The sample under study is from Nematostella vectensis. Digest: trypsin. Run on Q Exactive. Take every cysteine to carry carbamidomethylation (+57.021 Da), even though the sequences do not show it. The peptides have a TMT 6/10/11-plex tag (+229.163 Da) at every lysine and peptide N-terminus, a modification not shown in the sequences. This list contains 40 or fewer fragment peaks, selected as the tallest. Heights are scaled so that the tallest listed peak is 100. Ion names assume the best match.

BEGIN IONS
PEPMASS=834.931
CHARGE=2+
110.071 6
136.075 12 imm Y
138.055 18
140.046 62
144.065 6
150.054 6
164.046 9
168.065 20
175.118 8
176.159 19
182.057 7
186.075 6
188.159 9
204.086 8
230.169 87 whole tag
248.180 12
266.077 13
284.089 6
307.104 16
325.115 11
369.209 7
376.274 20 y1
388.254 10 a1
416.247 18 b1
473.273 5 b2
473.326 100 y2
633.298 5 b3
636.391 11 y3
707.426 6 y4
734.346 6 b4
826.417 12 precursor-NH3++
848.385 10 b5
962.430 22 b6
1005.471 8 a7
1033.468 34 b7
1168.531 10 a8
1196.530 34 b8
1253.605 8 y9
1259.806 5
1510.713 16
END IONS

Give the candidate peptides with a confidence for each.
WGCTNNAYPK
Certainty: 99%